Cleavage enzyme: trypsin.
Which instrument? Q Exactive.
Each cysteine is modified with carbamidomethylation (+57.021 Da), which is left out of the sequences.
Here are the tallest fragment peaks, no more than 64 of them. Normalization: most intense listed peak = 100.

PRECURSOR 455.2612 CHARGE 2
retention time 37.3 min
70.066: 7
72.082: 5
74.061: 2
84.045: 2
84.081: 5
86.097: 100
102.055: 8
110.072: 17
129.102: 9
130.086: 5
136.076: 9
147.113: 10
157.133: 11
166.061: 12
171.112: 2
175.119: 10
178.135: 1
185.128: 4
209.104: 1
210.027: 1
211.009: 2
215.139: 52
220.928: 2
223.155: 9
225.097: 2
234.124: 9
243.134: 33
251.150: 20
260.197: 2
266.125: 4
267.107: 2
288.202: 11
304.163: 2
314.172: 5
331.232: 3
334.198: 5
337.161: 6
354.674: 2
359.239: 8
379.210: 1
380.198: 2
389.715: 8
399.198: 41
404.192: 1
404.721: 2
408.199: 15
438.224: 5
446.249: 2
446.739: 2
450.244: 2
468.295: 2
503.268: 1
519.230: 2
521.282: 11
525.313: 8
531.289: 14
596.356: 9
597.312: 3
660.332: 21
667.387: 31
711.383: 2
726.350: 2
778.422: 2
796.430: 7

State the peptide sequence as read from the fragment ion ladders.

Precursor neutral mass is 908.508 Da (m/z 455.2612, charge state 2+).

y ladder as read from the C-terminus, with water plus a proton (19.018) as the base:
y1 147.113: +128.095 = K
y2 260.197: +113.084 = L/I
y3 331.232: +71.035 = A
y4 468.295: +137.063 = H
y5 525.313: +57.018 = G
y6 596.356: +71.043 = A
y7 667.387: +71.031 = A
y8 796.430: +129.043 = E
Delta mass, final y ion to intact peptide (MH+): 113.09 = L/I

b ladder (N-terminus first), start = proton (1.007):
b2 243.134: +242.127 = a gap that may be E + L/I, or K + N (this step gives no order)
b3 314.172: +71.038 = A

The matching sequence is LEAAGHAIK, which has a calculated mass of 908.508 Da. The ladders do not distinguish L from I.

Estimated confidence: 99%
Peaks accounted for: 84.045: imm E-H2O; 84.081: imm K-NH3; 86.097: imm L/I; 102.055: imm E; 110.072: imm H; 129.102: y1-H2O; 130.086: y1-NH3; 147.113: y1; 157.133: int(AI-CO); 185.128: int(AI); 209.104: int(HA); 215.139: a2; 243.134: b2; 260.197: y2; 266.125: int(AGH); 314.172: b3; 331.232: y3; 334.198: y7 2+; 337.161: int(AAGH); 379.210: int(GHAI); 389.715: y8-H2O 2+; 446.249: parent-H2O 2+; 468.295: y4; 525.313: y5; 596.356: y6; 667.387: y7; 778.422: y8-H2O; 796.430: y8